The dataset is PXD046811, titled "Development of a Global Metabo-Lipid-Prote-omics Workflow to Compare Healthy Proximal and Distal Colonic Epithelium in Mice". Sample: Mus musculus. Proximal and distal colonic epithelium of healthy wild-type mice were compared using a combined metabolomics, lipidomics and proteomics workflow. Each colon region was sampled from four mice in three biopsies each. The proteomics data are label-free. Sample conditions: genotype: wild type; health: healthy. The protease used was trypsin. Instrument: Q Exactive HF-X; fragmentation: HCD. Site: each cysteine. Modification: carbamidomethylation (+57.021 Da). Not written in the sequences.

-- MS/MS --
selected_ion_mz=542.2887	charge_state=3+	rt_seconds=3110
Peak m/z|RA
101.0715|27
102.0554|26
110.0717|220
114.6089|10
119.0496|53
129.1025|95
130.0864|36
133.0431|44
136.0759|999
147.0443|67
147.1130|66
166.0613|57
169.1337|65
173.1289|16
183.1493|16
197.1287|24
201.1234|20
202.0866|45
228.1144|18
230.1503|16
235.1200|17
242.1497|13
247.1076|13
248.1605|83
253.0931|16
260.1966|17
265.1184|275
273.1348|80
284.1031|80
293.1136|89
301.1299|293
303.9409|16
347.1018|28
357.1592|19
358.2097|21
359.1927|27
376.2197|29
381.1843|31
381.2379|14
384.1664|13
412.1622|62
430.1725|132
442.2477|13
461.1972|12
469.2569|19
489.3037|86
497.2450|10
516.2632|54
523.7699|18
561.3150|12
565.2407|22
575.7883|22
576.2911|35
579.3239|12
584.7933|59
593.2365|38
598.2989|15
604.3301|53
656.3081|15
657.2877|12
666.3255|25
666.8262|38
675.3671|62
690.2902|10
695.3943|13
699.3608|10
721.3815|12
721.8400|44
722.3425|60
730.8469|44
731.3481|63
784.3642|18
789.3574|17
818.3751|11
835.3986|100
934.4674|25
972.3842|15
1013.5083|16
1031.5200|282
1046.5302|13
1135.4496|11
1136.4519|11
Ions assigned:
147.1130: y1 +K
260.1966: y2 +L
721.3815: y7
1046.5302: y10 +PLD
523.7699: y10²⁺
253.0931: b2 +HD
579.3239: b5 +VKV
129.1025: y1-H2O
130.0864: y1-NH3
516.2632: y5-NH3
818.3751: y8-H2O
561.3150: b5-H2O
102.0554: imm. E
110.0717: imm. H
Shortlist:
  HDVKVPLDSTGSELK [0.90]
Mods: none; Error: -1.6 ppm; Backbone bonds with an ion: 5 of 14; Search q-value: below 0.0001; From protein: Ubiquitin domain-containing protein UBFD1 (Ubfd1, Q78JW9); Residues the ladder does not order: H1-D2, V3-V5, P6-D8, S9-E13